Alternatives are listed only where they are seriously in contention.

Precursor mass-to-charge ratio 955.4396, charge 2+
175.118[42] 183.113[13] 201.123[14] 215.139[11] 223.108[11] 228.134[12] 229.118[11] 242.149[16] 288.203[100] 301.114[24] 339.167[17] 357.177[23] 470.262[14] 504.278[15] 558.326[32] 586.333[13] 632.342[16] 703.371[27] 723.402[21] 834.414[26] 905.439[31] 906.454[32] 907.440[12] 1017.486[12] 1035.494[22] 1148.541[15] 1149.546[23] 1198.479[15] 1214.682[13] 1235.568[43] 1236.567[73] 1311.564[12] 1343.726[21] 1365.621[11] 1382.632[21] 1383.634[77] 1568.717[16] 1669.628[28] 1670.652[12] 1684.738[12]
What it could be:
* GAVDGQFSNEAMAQTDIR - 99%
Mods: none
Monoisotopic mass: 1908.8636 Da
Precursor mass error: +0.6 ppm
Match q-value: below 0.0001
Protein: Lipocalin-like 1 protein isoform X2 (LCNL1, A0A6J2EY34)
Residues: 96-113
Taxon: Zalophus californianus
Precursor neutral mass: 1908.865 Da
What each peak is: 175.118 [y1], 288.203 [y2], 504.278 [y4], 632.342 [y5], 703.371 [y6], 834.414 [y7], 905.439 [y8], 1148.541 [y10], 1235.568 [y11], 1382.632 [y12], 228.134 [b3], 1365.621 [y12-17], 301.114 [internal DGQ]

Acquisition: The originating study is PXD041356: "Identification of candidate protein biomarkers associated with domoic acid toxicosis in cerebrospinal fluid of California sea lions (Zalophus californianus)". Species: Zalophus californianus. Protein cleavage by trypsin. Recorded on Orbitrap Fusion Lumos.